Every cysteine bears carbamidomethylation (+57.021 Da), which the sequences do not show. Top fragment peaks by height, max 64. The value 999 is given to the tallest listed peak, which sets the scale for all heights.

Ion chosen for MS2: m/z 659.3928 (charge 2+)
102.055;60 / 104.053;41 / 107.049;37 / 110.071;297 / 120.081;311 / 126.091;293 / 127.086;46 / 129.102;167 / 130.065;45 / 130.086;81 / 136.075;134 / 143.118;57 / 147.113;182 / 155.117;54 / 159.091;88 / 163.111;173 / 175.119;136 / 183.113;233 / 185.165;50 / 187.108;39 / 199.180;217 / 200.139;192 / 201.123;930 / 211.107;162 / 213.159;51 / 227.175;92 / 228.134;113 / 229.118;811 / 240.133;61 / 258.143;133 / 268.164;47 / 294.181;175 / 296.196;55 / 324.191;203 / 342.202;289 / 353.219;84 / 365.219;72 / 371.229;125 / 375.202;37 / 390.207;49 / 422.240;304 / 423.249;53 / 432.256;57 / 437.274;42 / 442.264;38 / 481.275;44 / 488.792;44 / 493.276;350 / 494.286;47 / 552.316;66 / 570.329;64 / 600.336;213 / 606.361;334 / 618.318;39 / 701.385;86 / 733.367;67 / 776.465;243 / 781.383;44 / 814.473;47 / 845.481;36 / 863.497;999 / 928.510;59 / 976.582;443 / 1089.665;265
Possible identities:
* EVLLSK(ac)LAGAFK (firm)
Modified residues: acetylation on K6 | Error: +0.5 ppm | Bonds covered: 10 of 11 | Source protein: Large ribosomal subunit protein uL10 (rplJ, P41103) | Residues: 130-141 | Precursor neutral mass: 1316.771 Da | Order not shown by the fragments: E1-V2
Peak labels: 147.113 (y_1), 294.181 (y_2), 365.219 (y_3), 422.240 (y_4), 493.276 (y_5), 606.361 (y_6), 776.465 (y_7), 863.497 (y_8), 432.256 (y_8²⁺), 976.582 (y_9), 488.792 (y_9²⁺), 1089.665 (y_10), 229.118 (b_2), 342.202 (b_3), 129.102 (y_1-H2O), 130.086 (y_1-NH3), 845.481 (y_8-H2O), 423.249 (y_8-H2O²⁺), 211.107 (b_2-H2O), 324.191 (b_3-H2O), 437.274 (b_4-H2O), 102.055 (a_1), 201.123 (a_2), 185.165 (int VL-CO), 199.180 (int LL-CO), 213.159 (int VL), 227.175 (int LL), 240.133 (int SK(ac)-H2O), 258.143 (int SK(ac)), 353.219 (int LSK(ac)-H2O), 371.229 (int LSK(ac)), 442.264 (int SK(ac)LA), 120.081 (F immonium), 126.091 (K(ac)-NH3 immonium), 143.118 (K(ac) immonium)

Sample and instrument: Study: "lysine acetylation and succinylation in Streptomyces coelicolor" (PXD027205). Organism of origin: Streptomyces coelicolor. The study maps lysine acetylation and succinylation in Streptomyces coelicolor and tests how deleting the sirtuin-type deacylases CobB1 and CobB2 changes them. Wild type was profiled for the acetylome, and wild type, ∆SccobB1 and ∆SccobB2 were quantified in three biological replicates after antibody enrichment of acetylated or succinylated peptides. Conditions of this sample: strain: M145; material: mycelium cells; medium: TSB with 50 mM glucose; time: log phase, 2 days. The proteins were cleaved with trypsin. MS/MS on Q Exactive HF-X, fragmentation by HCD.